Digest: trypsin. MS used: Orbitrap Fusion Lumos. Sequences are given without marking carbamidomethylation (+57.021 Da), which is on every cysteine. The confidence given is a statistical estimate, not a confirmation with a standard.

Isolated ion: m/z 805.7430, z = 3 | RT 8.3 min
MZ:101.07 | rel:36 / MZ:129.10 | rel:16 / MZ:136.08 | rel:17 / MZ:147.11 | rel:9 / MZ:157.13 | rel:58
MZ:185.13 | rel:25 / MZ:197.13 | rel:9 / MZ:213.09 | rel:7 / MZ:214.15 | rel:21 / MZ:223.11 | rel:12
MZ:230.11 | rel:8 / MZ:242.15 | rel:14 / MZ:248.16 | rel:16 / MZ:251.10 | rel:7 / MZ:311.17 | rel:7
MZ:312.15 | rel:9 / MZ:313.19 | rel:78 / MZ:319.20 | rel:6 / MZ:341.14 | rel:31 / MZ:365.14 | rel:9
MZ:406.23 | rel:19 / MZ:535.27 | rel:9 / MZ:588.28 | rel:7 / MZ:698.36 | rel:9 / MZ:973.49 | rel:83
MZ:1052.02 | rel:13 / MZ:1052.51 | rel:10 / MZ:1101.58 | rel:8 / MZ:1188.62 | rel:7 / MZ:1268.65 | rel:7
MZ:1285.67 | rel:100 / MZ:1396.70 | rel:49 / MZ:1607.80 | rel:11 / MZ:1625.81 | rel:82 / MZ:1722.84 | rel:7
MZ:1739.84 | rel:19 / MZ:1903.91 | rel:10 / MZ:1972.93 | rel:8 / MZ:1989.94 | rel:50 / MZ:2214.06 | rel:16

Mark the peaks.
{"y1": 147.11, "y2": 248.16, "y3": 319.20, "y4": 406.23, "y5": 535.27, "y9": 973.49, "y10": 1101.58, "y11": 1188.62, "y12": 1285.67, "y15": 1625.81, "y16": 1739.84, "y18": 1989.94, "y19(2+)": 1052.02, "b2": 185.13, "b3": 313.19, "y1-H2O": 129.10, "y12-NH3": 1268.65, "y13-NH3": 1396.70, "y13-H2O(2+)": 698.36, "y15-H2O": 1607.80, "y16-NH3": 1722.84, "y18-NH3": 1972.93, "y20-NH3": 2214.06, "a2": 157.13, "int(PD)": 213.09, "int(IQ-CO)": 214.15, "int(SY-CO)": 223.11, "int(IQ)": 242.15, "int(SY)": 251.10, "int(PDQ)": 341.14, "int(SYN)": 365.14, "Q immonium": 101.07, "Y immonium": 136.08}

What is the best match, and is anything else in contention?
AIQISYNPDQPSKPNNIESATK, probability 0.99

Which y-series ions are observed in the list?
y1, y2, y3, y4, y5, y9, y10, y11, y12, y15, y16, y18 and y19.

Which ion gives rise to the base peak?
That peak, m/z 1285.67, is y12: the last 12 residues (PSKPNNIESATK), charge 1+.

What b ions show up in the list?
b2 and b3.